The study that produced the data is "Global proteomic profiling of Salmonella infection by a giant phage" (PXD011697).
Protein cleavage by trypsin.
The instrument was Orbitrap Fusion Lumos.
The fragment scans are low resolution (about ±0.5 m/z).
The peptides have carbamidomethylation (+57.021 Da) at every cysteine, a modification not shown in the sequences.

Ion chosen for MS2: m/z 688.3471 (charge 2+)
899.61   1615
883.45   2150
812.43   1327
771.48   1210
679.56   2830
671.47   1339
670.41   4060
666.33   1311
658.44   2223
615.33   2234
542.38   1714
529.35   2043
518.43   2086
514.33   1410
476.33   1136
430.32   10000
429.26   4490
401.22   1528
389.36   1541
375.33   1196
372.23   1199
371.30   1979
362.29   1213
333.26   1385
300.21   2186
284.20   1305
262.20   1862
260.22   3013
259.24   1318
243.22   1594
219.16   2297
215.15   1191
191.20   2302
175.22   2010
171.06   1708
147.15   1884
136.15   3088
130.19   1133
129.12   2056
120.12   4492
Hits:
  FANGSGAIEVPADK [confident]
Modifications: none | Formula: C60H94N16O21 | Intensity explained: 38%
Peak annotations:
- 129.12: y(1)-H2O
- 147.15: y(1)
- 191.20: a(2)
- 219.16: b(2)
- 262.20: y(2)
- 333.26: y(3) or b(3)
- 362.29: a(4)
- 430.32: y(4)
- 529.35: y(5)
- 658.44: y(6)
- 679.56: precursor-H2O++
- 771.48: y(7)
- 899.61: y(9)